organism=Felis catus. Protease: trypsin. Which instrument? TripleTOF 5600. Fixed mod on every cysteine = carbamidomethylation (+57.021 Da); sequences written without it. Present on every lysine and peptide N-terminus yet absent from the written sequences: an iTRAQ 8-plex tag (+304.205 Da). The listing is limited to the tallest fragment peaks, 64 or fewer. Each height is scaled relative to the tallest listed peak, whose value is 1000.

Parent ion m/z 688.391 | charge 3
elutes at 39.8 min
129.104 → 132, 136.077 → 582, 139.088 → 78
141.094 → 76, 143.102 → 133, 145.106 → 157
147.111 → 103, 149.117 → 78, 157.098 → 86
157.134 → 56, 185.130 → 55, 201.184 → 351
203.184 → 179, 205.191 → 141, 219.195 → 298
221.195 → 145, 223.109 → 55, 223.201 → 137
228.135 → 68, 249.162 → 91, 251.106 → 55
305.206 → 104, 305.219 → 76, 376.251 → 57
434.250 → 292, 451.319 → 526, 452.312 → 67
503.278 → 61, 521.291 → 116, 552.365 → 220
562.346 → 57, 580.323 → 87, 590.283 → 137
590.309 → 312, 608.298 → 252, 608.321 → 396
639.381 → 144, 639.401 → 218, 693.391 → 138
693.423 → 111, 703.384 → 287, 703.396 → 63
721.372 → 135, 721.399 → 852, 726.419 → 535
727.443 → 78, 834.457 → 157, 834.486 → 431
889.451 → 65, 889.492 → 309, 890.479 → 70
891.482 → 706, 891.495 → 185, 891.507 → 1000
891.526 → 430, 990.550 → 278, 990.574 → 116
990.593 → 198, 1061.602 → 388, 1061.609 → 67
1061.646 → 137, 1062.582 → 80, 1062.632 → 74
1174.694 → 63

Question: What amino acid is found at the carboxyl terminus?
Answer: That is lysine (K).

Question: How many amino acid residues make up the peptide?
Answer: 14 amino acid residues.

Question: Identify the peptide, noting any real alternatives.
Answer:
- ESSIIGVALYSSTK, 0.90

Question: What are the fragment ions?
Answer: 129.10 (internal GV-28) | 136.08 (imm. Y) | 157.10 (internal GV) | 157.13 (internal AL-28) | 185.13 (internal AL) | 228.14 (internal GVA) | 434.25 (b1) | 451.32 (y1) | 503.28 (b2-18) | 521.29 (b2) | 552.37 (y2) | 580.32 (a3) | 590.31 (b3-18) | 608.32 (b3) | 639.40 (y3) | 703.40 (b4-18) | 721.40 (b4) | 726.42 (y4) | 834.49 (b5) | 889.49 (y5) | 891.51 (b6) | 990.57 (b7) | 1061.61 (b8) | 1174.69 (b9)

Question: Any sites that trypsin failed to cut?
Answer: Missed sites: 0.

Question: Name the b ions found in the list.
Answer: b1, b2, b3, b4, b5, b6, b7, b8 and b9.